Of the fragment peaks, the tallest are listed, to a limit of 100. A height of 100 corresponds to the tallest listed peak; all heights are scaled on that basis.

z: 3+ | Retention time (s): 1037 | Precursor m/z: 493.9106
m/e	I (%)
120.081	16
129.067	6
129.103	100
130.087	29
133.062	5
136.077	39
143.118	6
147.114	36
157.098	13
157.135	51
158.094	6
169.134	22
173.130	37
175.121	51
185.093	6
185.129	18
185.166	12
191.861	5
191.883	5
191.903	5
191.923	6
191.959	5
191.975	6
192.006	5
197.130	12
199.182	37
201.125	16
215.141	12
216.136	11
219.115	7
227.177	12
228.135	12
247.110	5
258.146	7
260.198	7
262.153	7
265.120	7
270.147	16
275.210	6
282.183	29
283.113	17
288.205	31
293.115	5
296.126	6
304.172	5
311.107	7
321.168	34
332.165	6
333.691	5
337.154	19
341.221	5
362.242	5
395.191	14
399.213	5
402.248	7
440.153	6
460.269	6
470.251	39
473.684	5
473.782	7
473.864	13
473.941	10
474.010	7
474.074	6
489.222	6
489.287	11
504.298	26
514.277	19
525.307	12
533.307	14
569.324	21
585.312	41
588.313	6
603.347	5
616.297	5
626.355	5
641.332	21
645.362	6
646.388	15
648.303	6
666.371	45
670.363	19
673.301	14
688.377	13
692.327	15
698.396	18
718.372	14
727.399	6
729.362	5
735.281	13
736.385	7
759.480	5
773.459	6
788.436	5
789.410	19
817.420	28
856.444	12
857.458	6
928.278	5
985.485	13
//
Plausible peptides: {"AIM[Oxidation]YEETTYSKK": "99%"}
Calculated monoisotopic mass: 1478.6963 Da
Mass error: +9.2 ppm
Intensity explained: 25%
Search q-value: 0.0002
Protein match: DNA mismatch repair protein Msh6 (MSH6, P52701)
Neutral mass: 1478.710 Da
Labelled peaks: 147.11 (y1) | 275.21 (y2) | 362.24 (y3) | 525.31 (y4) | 626.36 (y5) | 727.40 (y6) | 856.44 (y7) | 985.49 (y8) | 648.30 (y10(2+)) | 185.13 (b2) | 332.17 (b3) | 129.10 (y1-H2O) | 130.09 (y1-NH3) | 616.30 (y10-CH4SO(2+)) | 157.14 (a2) | 304.17 (a3) | 136.08 (immonium Y)

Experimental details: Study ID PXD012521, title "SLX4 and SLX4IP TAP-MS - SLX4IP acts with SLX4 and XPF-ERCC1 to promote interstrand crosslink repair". Source organism: Homo sapiens. Protein digestion was performed with trypsin. These are HCD spectra acquired on Q Exactive.